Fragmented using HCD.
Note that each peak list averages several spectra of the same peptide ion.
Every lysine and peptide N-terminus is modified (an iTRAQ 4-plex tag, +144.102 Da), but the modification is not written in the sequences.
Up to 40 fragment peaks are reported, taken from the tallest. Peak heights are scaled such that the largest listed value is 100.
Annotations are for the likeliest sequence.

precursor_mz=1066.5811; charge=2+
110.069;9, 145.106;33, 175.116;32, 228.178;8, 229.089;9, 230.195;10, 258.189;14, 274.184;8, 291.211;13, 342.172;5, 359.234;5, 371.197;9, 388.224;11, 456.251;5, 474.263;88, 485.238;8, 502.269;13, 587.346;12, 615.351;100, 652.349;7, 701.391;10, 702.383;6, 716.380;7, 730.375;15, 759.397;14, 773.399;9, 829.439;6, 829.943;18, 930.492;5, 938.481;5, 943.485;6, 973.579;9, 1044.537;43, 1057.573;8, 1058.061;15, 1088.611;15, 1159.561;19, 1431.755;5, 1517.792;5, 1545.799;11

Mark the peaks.
145.11 = whole tag, 175.12 = y1, 229.09 = internal NN, 230.20 = a1, 258.19 = b1, 274.18 = y2, 342.17 = internal LNN, 359.23 = b2, 371.20 = y3-NH3, 388.22 = y3, 456.25 = b3-H2O, 474.26 = b3, 485.24 = y4-NH3, 502.27 = y4, 587.35 = b4, 615.35 = y5, 652.35 = b9 2+, 701.39 = b5, 702.38 = b5 M+1, 716.38 = y11 2+, 730.38 = y6, 759.40 = b11 2+, 773.40 = y12 2+, 829.44 = y7, 829.94 = y13 2+, 943.49 = y8, 973.58 = b6, 1044.54 = y9, 1057.57 = precursor-H2O 2+, 1058.06 = precursor-NH3 2+, 1088.61 = b7, 1159.56 = y10, 1431.76 = y11, 1517.79 = b11, 1545.80 = y12

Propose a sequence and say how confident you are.
ITDINKDTNVDLNNVR
Est. probability: 0.99

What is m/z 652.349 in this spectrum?
m/z: 652.349 | Ion: b9 2+ | Description: the first 9 residues (ITDINKDTN), charge 2+

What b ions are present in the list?
b1, b2, b3, b4, b5, b6, b7, b9 and b11.

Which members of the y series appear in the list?
y1, y2, y3, y4, y5, y6, y7, y8, y9, y10, y11, y12 and y13.